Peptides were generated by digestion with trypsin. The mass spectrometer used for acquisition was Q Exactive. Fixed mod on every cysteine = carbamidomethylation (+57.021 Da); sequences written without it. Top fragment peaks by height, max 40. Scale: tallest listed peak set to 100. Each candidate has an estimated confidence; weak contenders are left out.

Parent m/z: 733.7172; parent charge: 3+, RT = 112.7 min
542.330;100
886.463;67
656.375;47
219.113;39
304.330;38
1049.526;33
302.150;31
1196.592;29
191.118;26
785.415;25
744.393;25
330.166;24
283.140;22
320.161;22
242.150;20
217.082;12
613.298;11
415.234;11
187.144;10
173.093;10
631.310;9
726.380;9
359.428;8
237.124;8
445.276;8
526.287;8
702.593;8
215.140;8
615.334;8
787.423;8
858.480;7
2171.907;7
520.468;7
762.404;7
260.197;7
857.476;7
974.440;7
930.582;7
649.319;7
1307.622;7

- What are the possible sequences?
  FATLSELIQFYTENPGQLK
Match confidence: 0.99
Competing matches: n/a

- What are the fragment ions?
  m/z 260.197: y2
m/z 445.276: y4
m/z 542.330: y5
m/z 656.375: y6
m/z 785.415: y7
m/z 886.463: y8
m/z 1049.526: y9
m/z 1196.592: y10
m/z 219.113: b2
m/z 320.161: b3
m/z 649.319: b6
m/z 762.404: b7
m/z 1307.622: y11-NH3
m/z 302.150: b3-H2O
m/z 415.234: b4-H2O
m/z 631.310: b6-H2O
m/z 744.393: b7-H2O
m/z 857.476: b8-H2O
m/z 191.118: a2
m/z 173.093: int. AT
m/z 187.144: int. TL-CO
m/z 215.140: int. TL
m/z 217.082: int. SE
m/z 242.150: int. IQ
m/z 283.140: int. PGQ
m/z 330.166: int. LSE
m/z 858.480: b8-H2O isotope

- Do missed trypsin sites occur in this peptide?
  Missed sites: 0.

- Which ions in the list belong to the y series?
  y2, y4, y5, y6, y7, y8, y9 and y10.